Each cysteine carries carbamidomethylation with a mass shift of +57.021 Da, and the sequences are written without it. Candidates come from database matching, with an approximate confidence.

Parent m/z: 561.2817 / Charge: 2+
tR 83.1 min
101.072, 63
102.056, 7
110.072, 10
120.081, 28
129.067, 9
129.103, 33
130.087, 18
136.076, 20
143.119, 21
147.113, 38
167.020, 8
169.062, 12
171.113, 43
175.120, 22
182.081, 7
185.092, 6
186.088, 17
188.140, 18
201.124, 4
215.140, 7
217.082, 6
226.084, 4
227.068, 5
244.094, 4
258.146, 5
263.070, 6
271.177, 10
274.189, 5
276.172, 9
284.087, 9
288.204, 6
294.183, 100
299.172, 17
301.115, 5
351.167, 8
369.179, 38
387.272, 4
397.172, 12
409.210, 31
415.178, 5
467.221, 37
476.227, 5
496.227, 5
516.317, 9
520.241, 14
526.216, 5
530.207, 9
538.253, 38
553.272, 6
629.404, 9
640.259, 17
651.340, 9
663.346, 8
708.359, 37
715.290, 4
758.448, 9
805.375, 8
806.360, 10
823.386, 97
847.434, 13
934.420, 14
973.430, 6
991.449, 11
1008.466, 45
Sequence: LGQN[Deamidated]GIEDFK
Certainty: high
Modified residues: deamidation on N4; Mass error: +7.8 ppm; Matched intensity: 71%; Backbone bonds with an ion: 9 of 9; Observed mass: 1120.549 Da
Fragment annotation: 101.072: Imm-Q; 102.056: Imm-E; 120.081: Imm-F; 129.103: y_1-H2O; 130.087: y_1-NH3; 143.119: a_2; 147.113: y_1; 171.113: b_2; 186.088: int GQ; 244.094: int QN[Deamidated]; 271.177: a_3; 276.172: y_2-H2O; 294.183: y_2; 299.172: b_3; 301.115: int GQN[Deamidated]; 397.172: b_4-NH3; 409.210: y_3; 467.221: y_8-H2O^2+; 476.227: y_8^2+; 496.227: y_9-NH3^2+; 520.241: y_4-H2O; 538.253: y_4; 651.340: y_5; 708.359: y_6; 805.375: y_7-H2O; 806.360: y_7-NH3; 823.386: y_7; 934.420: y_8-NH3; 991.449: y_9-NH3; 1008.466: y_9

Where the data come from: The sample comes from Homo sapiens. The sample: method: Q Exactive, LC-MS/MS. Peptides were produced with trypsin as the protease. Fragmented by HCD.